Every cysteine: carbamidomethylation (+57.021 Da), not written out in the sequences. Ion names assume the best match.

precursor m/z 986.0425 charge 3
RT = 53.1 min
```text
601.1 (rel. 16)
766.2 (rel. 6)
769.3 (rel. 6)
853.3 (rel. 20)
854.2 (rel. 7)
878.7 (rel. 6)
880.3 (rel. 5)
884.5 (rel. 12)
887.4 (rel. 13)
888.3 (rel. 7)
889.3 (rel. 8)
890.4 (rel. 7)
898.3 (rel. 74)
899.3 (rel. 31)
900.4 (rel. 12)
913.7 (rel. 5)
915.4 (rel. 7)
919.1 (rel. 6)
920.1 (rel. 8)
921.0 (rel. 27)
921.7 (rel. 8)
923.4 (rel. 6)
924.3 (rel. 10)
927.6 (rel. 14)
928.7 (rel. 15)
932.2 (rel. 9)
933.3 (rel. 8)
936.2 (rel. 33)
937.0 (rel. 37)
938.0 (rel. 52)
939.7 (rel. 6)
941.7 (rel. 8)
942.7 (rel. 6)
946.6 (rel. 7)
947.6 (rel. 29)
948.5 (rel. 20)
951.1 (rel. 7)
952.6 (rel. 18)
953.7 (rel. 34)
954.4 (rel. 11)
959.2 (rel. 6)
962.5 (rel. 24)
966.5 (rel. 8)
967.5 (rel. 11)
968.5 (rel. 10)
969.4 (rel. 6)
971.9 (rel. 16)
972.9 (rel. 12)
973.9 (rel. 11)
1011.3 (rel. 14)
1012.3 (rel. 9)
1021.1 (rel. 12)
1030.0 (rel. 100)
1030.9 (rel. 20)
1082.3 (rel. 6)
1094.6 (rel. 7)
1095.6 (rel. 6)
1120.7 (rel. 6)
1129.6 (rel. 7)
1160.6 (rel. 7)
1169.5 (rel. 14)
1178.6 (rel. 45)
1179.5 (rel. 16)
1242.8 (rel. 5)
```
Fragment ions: 766.2 is y6 | 853.3 is y7 | 924.3 is y8 | 1011.3 is y9 | 1030.0 is y20^2 | 1094.6 is y21^2 | 1178.6 is y23^2 | 1242.8 is y24^2 | 601.1 is b6 | 769.3 is b8 | 898.3 is b9 | 1169.5 is y23-H2O^2 | 880.3 is b9-H2O | 928.7 is y18-H2O^2 or b19-H2O^2 | 938.0 is b19^2 or y18^2 | 953.7 is p-H3PO4^3 | 854.2 is y7 M+1 | 899.3 is b9 M+1 | 1012.3 is y9 M+1
ID: EAAEAEPAEPSS[Phospho]PAAEAEGASASS[Phospho]TSS[Phospho]PK
Posterior probability: 20%
Other contenders: EAAEAEPAEPSS[Phospho]PAAEAEGASASSTS[Phospho]S[Phospho]PK (confidence 15%); EAAEAEPAEPSS[Phospho]PAAEAEGASAS[Phospho]STSS[Phospho]PK (confidence 10%); EAAEAEPAEPSS[Phospho]PAAEAEGASASST[Phospho]SS[Phospho]PK (confidence 5%)
Measured neutral mass: 2955.106 Da

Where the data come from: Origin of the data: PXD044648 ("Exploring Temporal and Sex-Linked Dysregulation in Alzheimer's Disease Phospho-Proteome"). Sample from Mus musculus. The sample: material: hippocampus; time: 9 months of age; extract: TiO2-enriched phosphopeptides. Protease: trypsin. Measured on LTQ Orbitrap Elite (CID). Fragment masses are of low resolution, good to about 0.5 m/z.